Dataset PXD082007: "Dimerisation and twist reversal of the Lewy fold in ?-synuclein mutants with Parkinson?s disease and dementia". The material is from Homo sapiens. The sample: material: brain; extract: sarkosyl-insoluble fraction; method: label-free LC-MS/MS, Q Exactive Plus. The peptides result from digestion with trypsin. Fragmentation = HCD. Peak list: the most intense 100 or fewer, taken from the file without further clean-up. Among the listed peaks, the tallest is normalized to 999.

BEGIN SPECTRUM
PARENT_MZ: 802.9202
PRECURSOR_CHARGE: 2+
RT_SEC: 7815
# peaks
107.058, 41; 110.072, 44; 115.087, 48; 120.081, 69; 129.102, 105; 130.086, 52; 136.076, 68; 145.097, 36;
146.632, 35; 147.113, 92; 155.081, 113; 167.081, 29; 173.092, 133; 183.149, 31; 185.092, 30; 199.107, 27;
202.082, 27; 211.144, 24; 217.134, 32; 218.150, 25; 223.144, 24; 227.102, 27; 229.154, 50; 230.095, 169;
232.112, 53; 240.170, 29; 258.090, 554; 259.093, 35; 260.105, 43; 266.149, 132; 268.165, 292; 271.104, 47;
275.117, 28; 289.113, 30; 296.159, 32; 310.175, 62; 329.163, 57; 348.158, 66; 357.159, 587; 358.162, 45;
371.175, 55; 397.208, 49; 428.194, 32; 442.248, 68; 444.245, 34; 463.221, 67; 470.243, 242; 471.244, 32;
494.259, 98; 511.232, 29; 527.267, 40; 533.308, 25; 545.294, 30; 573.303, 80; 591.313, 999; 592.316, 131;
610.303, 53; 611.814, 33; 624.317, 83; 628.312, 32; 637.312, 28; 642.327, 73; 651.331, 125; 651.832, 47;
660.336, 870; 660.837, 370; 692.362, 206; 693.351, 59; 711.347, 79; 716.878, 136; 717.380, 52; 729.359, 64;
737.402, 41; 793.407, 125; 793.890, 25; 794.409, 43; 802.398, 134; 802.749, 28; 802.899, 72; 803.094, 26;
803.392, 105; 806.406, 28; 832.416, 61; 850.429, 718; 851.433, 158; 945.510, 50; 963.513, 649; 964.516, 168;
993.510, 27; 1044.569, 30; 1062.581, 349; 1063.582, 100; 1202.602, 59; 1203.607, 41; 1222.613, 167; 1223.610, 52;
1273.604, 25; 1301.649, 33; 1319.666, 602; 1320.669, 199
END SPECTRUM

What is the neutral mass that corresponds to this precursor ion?
Using (m/z − 1.00728) × 2, the mass is 1603.826 Da.

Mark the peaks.
ion	m/z
y1 +K	147.113
y2 +Y	310.175
y3 +S	397.208
y4 +P	494.259
y5 +P	591.313
y6 +T	692.362
y7 +T	793.407
y8 +G	850.429
y9 +L	963.513
y10 +V	1062.581
y11 +C[Carbamidomethyl]	1222.613
y11++	611.814
y12 +P	1319.666
y12++	660.336
y13++ +L	716.878
b2 +AT	173.092
b6	642.327
y1-H2O	129.102
y1-NH3	130.086
y5-H2O	573.303
y8-H2O	832.416
y9-H2O	945.510
y10-H2O	1044.569
y12-H2O	1301.649
y12-H2O++	651.331
b2-H2O	155.081
b3-H2O	268.165
b6-H2O	624.317
b7-H2O	737.402
a2	145.097
PS-H2O internal	167.081
LP-CO internal	183.149
PS internal	185.092
TP internal	199.107
LP internal	211.144
PC[Carbamidomethyl]-CO internal	230.095
C[Carbamidomethyl]V-CO internal	232.112
PC[Carbamidomethyl] internal	258.090
C[Carbamidomethyl]V internal	260.105
TPP internal	296.159
PSY internal	348.158
PC[Carbamidomethyl]V internal	357.159
LPC[Carbamidomethyl] internal	371.175
LPC[Carbamidomethyl]V internal	470.243
PC[Carbamidomethyl]VLG internal	527.267
PC[Carbamidomethyl]VLGT internal	628.312
imm Y	136.076
PC[Carbamidomethyl] internal 13C	259.093
PC[Carbamidomethyl]V internal 13C	358.162
LPC[Carbamidomethyl]V internal 13C	471.244
y5 13C	592.316
y12-H2O++ 13C	651.832
y12++ 13C	660.837
y13++ 13C	717.380
y7 13C	794.409
y8 13C	851.433
y9 13C	964.516
y10 13C	1063.582
y11 13C	1223.610
y12 13C	1320.669

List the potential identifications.
ATLPC[Carbamidomethyl]VLGTTPPSYK
Probability correct: 99%

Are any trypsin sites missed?
There are none.